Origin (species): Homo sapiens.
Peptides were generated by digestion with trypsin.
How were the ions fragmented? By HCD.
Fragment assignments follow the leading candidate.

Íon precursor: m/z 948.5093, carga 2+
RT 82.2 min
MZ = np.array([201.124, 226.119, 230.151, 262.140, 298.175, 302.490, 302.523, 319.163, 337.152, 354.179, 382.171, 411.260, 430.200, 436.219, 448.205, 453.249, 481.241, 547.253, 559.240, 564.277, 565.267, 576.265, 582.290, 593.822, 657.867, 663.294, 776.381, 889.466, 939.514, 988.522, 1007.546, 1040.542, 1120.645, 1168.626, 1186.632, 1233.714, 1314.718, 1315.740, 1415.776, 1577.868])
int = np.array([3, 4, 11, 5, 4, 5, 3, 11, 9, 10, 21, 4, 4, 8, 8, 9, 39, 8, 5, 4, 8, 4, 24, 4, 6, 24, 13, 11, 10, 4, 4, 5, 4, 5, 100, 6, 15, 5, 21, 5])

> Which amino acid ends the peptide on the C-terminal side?
Lysine, written K.

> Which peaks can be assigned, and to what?
int VT (201.124), int TK (230.151), y2 (262.140), int PTV (298.175), y3 (319.163), a4 (354.179), b4 (382.171), int PTVI (411.260), y4-H2O (430.200), y4 (448.205), a5 (453.249), b5 (481.241), y5-NH3 (559.240), b6-H2O (564.277), b6-NH3 (565.267), y5 (576.265), b6 (582.290), y11^2+ (593.822), y12^2+ (657.867), y6 (663.294), y7 (776.381), y8 (889.466), precursor-H2O^2+ (939.514), y9 (988.522), b10 (1007.546), b11 (1120.645), y11-H2O (1168.626), y11 (1186.632), b12 (1233.714), y12 (1314.718), y13 (1415.776), b15 (1577.868)

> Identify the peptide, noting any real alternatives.
(pyro)-QVGNVTKPTVIISQEGDK
Confidence: 0.99

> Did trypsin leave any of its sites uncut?
None were missed.

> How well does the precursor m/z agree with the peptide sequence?
Taking 948.5073 as the calculated m/z, the error equals +2.1 ppm.

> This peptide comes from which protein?
Fatty acid-binding protein, brain (FABP7, O15540), residues 32 to 49.